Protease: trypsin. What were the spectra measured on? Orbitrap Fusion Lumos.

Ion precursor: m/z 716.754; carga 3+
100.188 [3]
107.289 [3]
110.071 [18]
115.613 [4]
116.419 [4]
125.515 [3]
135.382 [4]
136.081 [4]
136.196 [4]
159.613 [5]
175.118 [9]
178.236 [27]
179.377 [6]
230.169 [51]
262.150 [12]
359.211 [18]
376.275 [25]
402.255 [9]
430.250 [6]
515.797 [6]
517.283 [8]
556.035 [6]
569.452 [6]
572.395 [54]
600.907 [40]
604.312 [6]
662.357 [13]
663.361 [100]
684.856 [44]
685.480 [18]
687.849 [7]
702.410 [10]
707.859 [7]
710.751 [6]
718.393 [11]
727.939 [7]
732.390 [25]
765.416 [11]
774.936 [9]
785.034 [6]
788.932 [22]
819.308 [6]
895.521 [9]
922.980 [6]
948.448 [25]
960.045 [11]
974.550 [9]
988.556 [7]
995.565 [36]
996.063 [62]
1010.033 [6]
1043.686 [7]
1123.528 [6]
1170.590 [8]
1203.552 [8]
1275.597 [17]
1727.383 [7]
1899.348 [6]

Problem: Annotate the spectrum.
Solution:
  572.395 y3
  230.169 whole tag
  600.907 y7(2+)
  732.390 b10(2+)
  948.448 b7
  376.275 y1
  788.932 b11(2+)
  685.480 y4
  359.211 b1
  895.521 y13(2+)
  402.255 a2
  517.283 b3
  710.751 prec-18(3+)
  430.250 b2
  604.312 b4

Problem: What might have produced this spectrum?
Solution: (tmt)-EASSTQDTGK(tmt)LPVK(tmt)
Conf.: 0.99

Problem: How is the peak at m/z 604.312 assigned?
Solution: m/z 604.312 is labelled b4, which refers to the first 4 residues (EASS), charge 1+.

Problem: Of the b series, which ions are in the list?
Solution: b1, b2, b3, b4, b7, b10 and b11.